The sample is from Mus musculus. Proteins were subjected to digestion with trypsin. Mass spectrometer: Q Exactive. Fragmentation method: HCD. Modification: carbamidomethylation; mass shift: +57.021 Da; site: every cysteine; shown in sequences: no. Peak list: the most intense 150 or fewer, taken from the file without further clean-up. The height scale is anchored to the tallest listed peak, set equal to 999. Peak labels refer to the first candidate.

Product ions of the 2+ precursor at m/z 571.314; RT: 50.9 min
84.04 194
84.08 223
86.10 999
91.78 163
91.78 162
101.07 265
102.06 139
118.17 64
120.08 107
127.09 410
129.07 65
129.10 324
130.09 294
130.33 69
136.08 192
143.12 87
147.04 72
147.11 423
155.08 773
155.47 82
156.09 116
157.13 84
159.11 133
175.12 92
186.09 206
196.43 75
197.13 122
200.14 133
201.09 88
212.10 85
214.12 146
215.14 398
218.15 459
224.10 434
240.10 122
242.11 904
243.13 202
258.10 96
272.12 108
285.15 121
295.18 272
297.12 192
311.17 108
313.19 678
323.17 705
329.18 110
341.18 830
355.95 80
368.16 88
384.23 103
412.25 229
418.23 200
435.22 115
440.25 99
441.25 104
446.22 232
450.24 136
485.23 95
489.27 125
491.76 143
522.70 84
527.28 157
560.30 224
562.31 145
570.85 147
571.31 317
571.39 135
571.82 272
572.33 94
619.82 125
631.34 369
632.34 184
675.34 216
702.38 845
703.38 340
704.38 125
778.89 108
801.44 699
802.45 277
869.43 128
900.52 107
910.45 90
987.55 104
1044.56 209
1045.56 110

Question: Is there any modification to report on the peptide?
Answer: None.

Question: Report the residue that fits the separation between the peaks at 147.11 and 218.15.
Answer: Subtraction gives 71.04, which matches the residue mass of alanine (A) (71.04).

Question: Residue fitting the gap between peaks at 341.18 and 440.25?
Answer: A residue mass of 99.07, that of valine (V), matches the observed gap of 99.07.

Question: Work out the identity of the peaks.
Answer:
* 242.11 = b3
* 702.38 = y8
* 341.18 = b4
* 155.08 = b2
* 323.17 = b4-H2O
* 801.44 = y9
* 313.19 = a4
* 218.15 = y2
* 224.10 = b3-H2O
* 147.11 = y1
* 127.09 = a2
* 631.34 = y7
* 703.38 = y8 isotope
* 129.10 = y1-H2O
* 571.31 = p++
* 130.09 = y1-NH3
* 802.45 = y9 isotope
* 571.82 = p++ isotope
* 412.25 = a5
* 560.30 = y6
* 84.08 = immonium K-NH3
* 1044.56 = y12
* 418.23 = y4
* 84.04 = immonium E-H2O
* 632.34 = y7 isotope
* 214.12 = a3
* 562.31 = p-H2O++
* 102.06 = immonium E
* 200.14 = y2-H2O
* 489.27 = y5
* 704.38 = y8 2nd isotope
* 285.15 = internal AAAA
* 156.09 = b2 isotope
* 329.18 = y3-H2O
* 1045.56 = y12 isotope
* 272.12 = internal AAE
* 900.52 = y10
* 987.55 = y11
* 440.25 = b5
* 201.09 = internal AE

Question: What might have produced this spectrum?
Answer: PGSVVAAAAAEAK
How sure: 0.99

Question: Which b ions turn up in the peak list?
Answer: b2, b3, b4 and b5.

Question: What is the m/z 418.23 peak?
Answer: The peak at m/z 418.23 comes from y4, that is, the last 4 residues (AEAK), charge 1+.

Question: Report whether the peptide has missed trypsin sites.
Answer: The peptide contains none.